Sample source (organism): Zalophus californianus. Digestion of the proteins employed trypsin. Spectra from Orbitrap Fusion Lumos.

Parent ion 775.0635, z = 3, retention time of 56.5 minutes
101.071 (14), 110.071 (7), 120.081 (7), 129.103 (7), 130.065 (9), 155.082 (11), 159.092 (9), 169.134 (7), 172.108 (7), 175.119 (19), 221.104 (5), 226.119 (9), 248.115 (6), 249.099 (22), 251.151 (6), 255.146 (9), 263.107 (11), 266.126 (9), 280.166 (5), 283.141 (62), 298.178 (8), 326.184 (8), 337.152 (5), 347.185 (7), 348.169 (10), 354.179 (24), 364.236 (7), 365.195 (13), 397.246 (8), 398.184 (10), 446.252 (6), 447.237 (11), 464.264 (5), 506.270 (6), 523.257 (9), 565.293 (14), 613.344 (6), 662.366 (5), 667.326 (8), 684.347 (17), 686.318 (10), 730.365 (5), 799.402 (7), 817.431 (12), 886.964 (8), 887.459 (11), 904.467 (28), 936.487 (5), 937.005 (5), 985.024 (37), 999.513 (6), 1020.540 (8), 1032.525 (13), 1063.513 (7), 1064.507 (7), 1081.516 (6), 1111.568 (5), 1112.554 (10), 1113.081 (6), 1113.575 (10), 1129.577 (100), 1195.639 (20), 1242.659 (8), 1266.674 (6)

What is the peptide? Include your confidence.
QHVVYGPWNLPQSGFSHLTR
Confidence: 0.99

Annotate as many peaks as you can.
y10+ at 1129.58, y8+ at 904.47, b2-NH3+ at 249.10, y1+ at 175.12, b6+ at 684.35, y10++ at 565.29, a1+ at 101.07, y9+ at 1032.53, b3+ at 365.20, y7+ at 817.43, b4-NH3+ at 447.24, internal-GP at 155.08, b3-NH3+ at 348.17, internal-PWN at 398.18, y10-NH3+ at 1112.55, imm. W at 159.09, internal-PQ at 226.12, b2+ at 266.13, y4-NH3++ at 255.15, y11+ at 1242.66, b6-NH3+ at 667.33, imm. F at 120.08, imm. H at 110.07, b3-H2O+ at 347.19, b9-NH3+ at 1064.51, b9-H2O+ at 1063.51, b2-H2O+ at 248.12, b9+ at 1081.52, internal-HL at 251.15, b4-H2O+ at 446.25, y5+ at 613.34, y10-H2O+ at 1111.57, b4+ at 464.26

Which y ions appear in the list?
y1, y5, y7, y8, y9, y10 and y11.